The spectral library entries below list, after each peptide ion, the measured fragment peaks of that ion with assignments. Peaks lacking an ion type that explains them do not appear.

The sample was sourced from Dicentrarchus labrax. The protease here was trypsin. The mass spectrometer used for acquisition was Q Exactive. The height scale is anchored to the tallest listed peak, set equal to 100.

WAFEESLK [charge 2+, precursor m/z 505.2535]
84.04 (8) immonium E-H2O
84.08 (23) immonium K-NH3
86.10 (73) immonium L/I
102.06 (10) immonium E
120.08 (41) immonium F
129.10 (23) y1-H2O
130.09 (17) y1-NH3
147.11 (22) y1
159.09 (100) immonium W
173.13 (6) int. SL-CO
191.12 (5) int. AF-CO
201.12 (3) int. SL
219.11 (5) int. AF
230.13 (31) a2
249.12 (5) int. FE-CO
258.12 (13) b2
259.09 (3) int. EE
260.20 (8) y2
277.12 (9) int. FE
328.11 (5) int. EES-H2O
346.12 (4) int. EES
347.23 (18) y3
406.16 (4) int. FEE
476.27 (13) y4
493.19 (3) int. FEES
496.74 (3) precursor-NH3 2+
587.30 (6) y5-H2O
605.31 (12) y5
752.38 (20) y6
823.42 (18) y7
Confidence: very high

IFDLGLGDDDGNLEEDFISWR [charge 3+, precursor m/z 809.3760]
171.11 (6) int. LG
175.12 (28) y1
201.12 (10) int. IS
215.14 (6) int. LE-CO
229.12 (6) int. DL
233.16 (32) a2
235.11 (7) int. FD-CO
243.13 (11) int. LE
245.08 (6) int. ED
246.12 (6) int. SW-CO
261.16 (14) b2
263.10 (9) int. FD
274.12 (9) int. SW
284.20 (12) int. LGL
286.14 (16) int. DLG
288.08 (5) int. GDD
361.20 (25) y2
376.19 (51) b3
399.22 (13) int. DLGL
403.11 (7) int. GDDD
431.20 (8) y3-NH3
433.21 (9) int. FDLG
448.23 (100) y3
518.30 (9) a5
528.28 (7) b5-H2O
546.29 (18) b5
561.31 (52) y4
631.38 (5) a6
659.38 (16) b6
708.38 (70) y5
716.40 (5) b7
823.41 (63) y6
934.44 (13) y7-H2O
952.45 (97) y7
1063.48 (19) y8-H2O
1081.49 (84) y8
1194.58 (17) y9
1214.53 (7) b12-H2O
1232.54 (15) b12
Confidence: very high

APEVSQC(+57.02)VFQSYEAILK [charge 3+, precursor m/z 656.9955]
136.08 (100) immonium Y
141.10 (17) a2
147.11 (33) y1
157.13 (22) int. AI-CO
169.10 (23) b2
185.13 (17) int. AI
216.10 (21) int. SQ
227.10 (33) int. PE
251.10 (31) int. SY
260.20 (43) y2
276.13 (19) int. FQ
298.14 (26) b3
326.17 (44) int. PEV
364.15 (21) int. YEA
373.28 (18) y3
397.21 (29) b4
444.32 (31) y4
451.18 (34) int. SYEA
466.23 (17) b5-H2O
484.24 (21) b5
573.36 (21) y5
594.29 (16) b6-H2O
612.30 (42) b6
736.42 (35) y6
772.33 (71) b7
823.46 (88) y7
871.40 (45) b8
933.51 (15) y8-H2O
934.49 (32) y8-NH3
951.51 (39) y8
1098.59 (47) y9
Confidence: very high